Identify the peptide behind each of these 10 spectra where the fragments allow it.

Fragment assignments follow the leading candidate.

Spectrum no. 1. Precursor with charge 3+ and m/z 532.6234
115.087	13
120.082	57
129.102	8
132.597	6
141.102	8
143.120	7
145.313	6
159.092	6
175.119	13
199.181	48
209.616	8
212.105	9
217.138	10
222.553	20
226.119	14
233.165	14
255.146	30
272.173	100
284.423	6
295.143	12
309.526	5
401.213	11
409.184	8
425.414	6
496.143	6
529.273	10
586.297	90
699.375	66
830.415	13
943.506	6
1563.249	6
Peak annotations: y1 +R (175.119); y2 +P (272.173); y3 +E (401.213); y4 +Q (529.273); y5 +G (586.297); y6 +L (699.375); y7 +M (830.415); y8 +L (943.506); y2-NH3 (255.146); a2 (199.181); int. NP (212.105); int. PQ (226.119)
Sequence: LINPQSLMLGQEPR [0.99]

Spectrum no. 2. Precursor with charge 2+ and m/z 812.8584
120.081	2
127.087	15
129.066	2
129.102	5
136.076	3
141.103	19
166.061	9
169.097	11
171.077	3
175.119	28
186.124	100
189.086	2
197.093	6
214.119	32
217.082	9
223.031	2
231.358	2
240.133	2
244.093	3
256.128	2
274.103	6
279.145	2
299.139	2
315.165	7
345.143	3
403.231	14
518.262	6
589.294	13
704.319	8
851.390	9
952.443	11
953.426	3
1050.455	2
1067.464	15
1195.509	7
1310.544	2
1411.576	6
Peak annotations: y1 +R (175.119); y3 +LD (403.231); y4 +D (518.262); y5 +A (589.294); y6 +D (704.319); y7 +F (851.390); y8 +T (952.443); y9 +D (1067.464); y11 +GA (1195.509); y12 +D (1310.544); y13 +T (1411.576); b2 +NV (214.119); b3 +T (315.165); y9-NH3 (1050.455); b2-NH3 (197.093); a2 (186.124); int. GA (129.066); int. TD-CO (189.086); int. TD (217.082); int. DGA (244.093); int. TDG (274.103); int. TDGA (345.143); imm. F (120.081)
Sequence: NVTDGADTFDADLDR [0.99]

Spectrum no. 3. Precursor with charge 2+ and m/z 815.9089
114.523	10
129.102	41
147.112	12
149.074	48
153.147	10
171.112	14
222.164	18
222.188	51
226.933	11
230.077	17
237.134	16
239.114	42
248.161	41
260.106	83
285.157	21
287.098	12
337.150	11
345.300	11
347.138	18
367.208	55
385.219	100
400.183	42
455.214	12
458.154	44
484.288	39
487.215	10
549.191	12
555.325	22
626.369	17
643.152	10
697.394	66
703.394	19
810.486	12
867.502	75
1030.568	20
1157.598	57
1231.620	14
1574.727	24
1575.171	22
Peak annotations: y1 +K (147.112); y2 +T (248.161); y3 +H (385.219); y4 +V (484.288); y5 +A (555.325); y6 +A (626.369); y7 +A (697.394); y8 +L (810.486); y9 +G (867.502); y10 +Y (1030.568); b2 +LG (171.112); b3 +N (285.157); b4 +D (400.183); b5 +S (487.215); y1-H2O (129.102); y3-H2O (367.208); int. ND (230.077); int. VH (237.134); int. HT (239.114); int. GND (287.098)
Sequence: LGNDSNYGLAAAVHTK [0.99]

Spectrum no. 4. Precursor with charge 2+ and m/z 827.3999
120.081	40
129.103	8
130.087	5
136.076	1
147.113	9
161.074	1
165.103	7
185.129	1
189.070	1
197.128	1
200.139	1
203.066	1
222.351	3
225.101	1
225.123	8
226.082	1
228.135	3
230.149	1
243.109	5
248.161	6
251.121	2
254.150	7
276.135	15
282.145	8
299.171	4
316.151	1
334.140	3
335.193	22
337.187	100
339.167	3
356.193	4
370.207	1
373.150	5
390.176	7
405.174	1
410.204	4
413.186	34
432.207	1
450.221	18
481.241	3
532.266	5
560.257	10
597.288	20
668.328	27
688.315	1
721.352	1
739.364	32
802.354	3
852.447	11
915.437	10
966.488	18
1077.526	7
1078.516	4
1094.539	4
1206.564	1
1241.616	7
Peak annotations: y1 +K (147.113); y2 +T (248.161); y3 +S (335.193); y4 +D (450.221); y5 +F (597.288); y6 +A (668.328); y7 +A (739.364); y8 +L (852.447); y9 +N (966.488); y10 +Q (1094.539); y11 +F (1241.616); b2 +[Gln->pyro-Glu]-QL (225.123); b3 +G (282.145); b4 +M (413.186); b5 +F (560.257); b6 +Q (688.315); b7 +N (802.354); b8 +L (915.437); y1-H2O (129.103); y1-NH3 (130.087); y2-H2O (230.149); y4-H2O (432.207); y7-H2O (721.352); y10-NH3 (1077.526); a2 (197.128); a3 (254.150); int. GM-CO (161.074); int. LA (185.129); int. GM (189.070); int. NL-CO (200.139); int. DS (203.066); int. NL (228.135); int. QN (243.109); int. FQ (276.135); int. NLA (299.171); int. AFD (334.140); int. QNL (356.193); int. NLAA (370.207); int. FQN (390.176); int. AAFD (405.174); imm. F (120.081)
Sequence: [Gln->pyro-Glu]-QLGMFQNLAAFDSTK [0.99]

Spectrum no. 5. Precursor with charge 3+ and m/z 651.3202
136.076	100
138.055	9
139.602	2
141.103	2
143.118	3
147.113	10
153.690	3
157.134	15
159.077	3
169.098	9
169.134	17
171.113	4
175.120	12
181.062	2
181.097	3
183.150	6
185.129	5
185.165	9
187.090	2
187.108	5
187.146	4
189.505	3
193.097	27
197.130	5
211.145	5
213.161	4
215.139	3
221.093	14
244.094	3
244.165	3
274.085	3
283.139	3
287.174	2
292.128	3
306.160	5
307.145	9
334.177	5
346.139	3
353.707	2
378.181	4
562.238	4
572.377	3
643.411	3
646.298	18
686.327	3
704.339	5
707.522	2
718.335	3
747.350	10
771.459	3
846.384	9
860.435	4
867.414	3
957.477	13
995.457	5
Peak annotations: y1 +R (175.120); y2 +M (306.160); y5 +PNE (646.298); y6 +T (747.350); y7 +L (860.435); y8 +P (957.477); b6 (704.339); b7 +Y (867.414); b8 +Q (995.457); b6-H2O (686.327); a2 (159.077); int. PL-CO (183.150); int. LT-CO (187.146); int. LT-H2O (197.130); int. PL (211.145); int. LT (215.139); int. NE (244.094); int. YQ (292.128); imm. Y (136.076)
Sequence: EGRPTYYQPLTPNEMR [0.90]

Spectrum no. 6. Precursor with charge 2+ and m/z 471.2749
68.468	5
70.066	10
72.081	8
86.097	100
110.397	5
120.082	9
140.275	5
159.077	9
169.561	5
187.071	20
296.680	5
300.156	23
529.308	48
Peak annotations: y5 (529.308); b2 +DA (187.071); b3 +L (300.156); a2 (159.077); imm. P (70.066); imm. V (72.081); imm. L/I (86.097)
Sequence: DALLPVGTR [0.90]

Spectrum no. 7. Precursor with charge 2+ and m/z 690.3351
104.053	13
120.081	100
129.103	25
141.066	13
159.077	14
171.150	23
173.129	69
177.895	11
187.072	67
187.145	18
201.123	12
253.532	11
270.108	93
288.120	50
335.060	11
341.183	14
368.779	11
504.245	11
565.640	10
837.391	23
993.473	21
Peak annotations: y4 (504.245); y6 +FW (837.391); y8 +GV (993.473); b2 +GE (187.072); b3 +T (288.120); y1-H2O (129.103); b3-H2O (270.108); a2 (159.077); int. TV-CO (173.129); int. TV (201.123); imm. F (120.081)
Sequence: GETVGVFWNNEK [0.90]

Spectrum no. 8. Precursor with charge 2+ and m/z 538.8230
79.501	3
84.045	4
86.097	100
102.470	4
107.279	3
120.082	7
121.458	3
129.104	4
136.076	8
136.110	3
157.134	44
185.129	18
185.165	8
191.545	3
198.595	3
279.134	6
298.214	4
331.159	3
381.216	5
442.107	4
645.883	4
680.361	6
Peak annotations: y3 +YAK (381.216); y6 +GEI (680.361); b2 +AI (185.129); b3 +L (298.214); a2 (157.134); imm. E-H2O (84.045); imm. L/I (86.097); imm. Y (136.076)
Sequence: AILVGEIYAK [0.90]

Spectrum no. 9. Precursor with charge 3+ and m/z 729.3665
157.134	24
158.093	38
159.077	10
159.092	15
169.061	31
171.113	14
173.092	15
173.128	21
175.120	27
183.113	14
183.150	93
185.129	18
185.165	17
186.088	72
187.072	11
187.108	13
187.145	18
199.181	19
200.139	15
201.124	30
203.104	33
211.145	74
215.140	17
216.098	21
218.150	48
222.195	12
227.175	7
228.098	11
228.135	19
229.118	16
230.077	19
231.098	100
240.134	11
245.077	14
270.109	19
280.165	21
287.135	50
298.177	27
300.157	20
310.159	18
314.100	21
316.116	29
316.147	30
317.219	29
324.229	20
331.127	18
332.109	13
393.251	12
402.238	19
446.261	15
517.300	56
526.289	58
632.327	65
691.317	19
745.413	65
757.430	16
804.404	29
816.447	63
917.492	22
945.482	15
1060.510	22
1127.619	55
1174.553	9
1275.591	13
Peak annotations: y2 +AK (218.150); y3 +V (317.219); y4 +E (446.261); y5 +A (517.300); y6 +D (632.327); y7 +L (745.413); y8 +A (816.447); y9 +E (945.482); y10 +D (1060.510); y11 +N (1174.553); y12 +T (1275.591); b2 +NA (186.088); b3 +T (287.135); y2-H2O (200.139); y2-NH3 (201.124); b2-NH3 (169.061); b3-NH3 (270.109); a2 (158.093); int. PIS-H2O (280.165); int. PIS (298.177); int. ALD (300.157); int. DEA (316.116); int. TND (331.127); int. PISLD (526.289)
Sequence: NATPISLDVTNDEALDAEVAK [0.99]

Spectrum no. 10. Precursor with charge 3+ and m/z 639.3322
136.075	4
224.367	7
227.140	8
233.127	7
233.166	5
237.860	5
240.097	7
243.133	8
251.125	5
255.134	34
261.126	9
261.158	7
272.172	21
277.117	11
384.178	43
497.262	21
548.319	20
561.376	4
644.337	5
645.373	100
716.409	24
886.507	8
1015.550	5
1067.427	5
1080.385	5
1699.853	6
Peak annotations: y2 +PR (272.172); y4 +YI (548.319); y5 +P (645.373); imm. Y (136.075)
Sequence: SRAGDPRTADFPPYIPR [0.60]; other [0.40]

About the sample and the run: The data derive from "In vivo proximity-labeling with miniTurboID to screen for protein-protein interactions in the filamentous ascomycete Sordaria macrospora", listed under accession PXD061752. Organism of origin: Sordaria macrospora. The digesting enzyme was trypsin. Note that the instrument was Q Exactive HF. Charge deconvolution was applied to those fragments whose charge was readable.